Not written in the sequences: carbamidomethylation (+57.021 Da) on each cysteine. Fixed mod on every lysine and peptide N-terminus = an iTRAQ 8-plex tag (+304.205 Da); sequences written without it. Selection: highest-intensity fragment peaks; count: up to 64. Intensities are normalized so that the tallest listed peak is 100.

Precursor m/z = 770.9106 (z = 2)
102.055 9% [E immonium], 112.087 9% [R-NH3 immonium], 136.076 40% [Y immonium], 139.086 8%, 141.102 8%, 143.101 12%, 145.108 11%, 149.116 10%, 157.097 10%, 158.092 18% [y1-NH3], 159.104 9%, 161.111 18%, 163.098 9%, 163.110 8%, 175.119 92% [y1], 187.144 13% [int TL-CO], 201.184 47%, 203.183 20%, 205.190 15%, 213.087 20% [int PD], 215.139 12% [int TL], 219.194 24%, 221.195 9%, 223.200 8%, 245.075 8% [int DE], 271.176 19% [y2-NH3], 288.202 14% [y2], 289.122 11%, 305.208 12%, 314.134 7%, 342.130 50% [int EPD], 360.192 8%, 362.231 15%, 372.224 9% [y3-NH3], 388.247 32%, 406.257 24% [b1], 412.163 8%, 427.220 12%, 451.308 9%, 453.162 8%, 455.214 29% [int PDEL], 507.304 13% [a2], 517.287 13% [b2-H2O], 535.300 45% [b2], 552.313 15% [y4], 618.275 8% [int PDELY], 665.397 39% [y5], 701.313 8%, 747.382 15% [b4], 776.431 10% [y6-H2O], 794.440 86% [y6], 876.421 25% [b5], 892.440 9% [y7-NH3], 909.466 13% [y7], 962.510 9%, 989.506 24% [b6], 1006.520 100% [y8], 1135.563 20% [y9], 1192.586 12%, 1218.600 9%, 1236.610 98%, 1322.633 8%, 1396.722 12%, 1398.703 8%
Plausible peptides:
* TEPDELYTLR 99%
Chemical formula: C61[13C]7H109N16[15N]O23; Error: -1.4 ppm; Backbone bonds with an ion: 8 of 9; Protein match: Uncharacterized protein (PTTT1_LOCUS46883, A0A8J9SHP1); Location: 2-11

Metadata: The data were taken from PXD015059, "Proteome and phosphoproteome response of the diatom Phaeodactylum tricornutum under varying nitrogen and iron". Organism(s): Phaeodactylum tricornutum. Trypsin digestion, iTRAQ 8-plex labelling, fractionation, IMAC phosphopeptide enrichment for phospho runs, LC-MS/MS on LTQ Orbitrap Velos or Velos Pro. The sample: material: cells. Protease used: trypsin. Instrument: LTQ Orbitrap Velos.